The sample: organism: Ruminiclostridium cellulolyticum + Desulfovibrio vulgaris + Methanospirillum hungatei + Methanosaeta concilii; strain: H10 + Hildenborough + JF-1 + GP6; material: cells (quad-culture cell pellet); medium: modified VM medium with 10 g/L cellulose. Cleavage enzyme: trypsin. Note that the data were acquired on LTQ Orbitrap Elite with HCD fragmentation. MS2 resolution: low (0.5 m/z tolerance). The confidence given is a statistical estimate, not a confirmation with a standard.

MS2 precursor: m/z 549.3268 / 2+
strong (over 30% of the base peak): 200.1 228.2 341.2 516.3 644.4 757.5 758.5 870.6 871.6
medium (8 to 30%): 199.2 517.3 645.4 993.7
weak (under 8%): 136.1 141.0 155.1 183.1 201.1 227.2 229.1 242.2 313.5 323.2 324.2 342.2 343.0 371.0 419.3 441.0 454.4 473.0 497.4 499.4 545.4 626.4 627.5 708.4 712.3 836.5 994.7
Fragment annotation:
y3	419.3
y4	516.3
y5	644.4
y6	757.5
y7	870.6
b2	228.2
b3	341.2
b4	454.4
y4-17	499.4
y5-18	626.4
b3-18	323.2
b3-17	324.2
a2	200.1
y4 13C	517.3
y5 13C	645.4
y6 13C	758.5
y7 13C	871.6
Match: NLILQPPFR
Probability correct: 99%
PTMs: none; Molecular formula: C52H84N14O12; Bond coverage: 5 of 8; Species: Ruminiclostridium cellulolyticum; Stretches of unproven order: N1-L2, P7-R9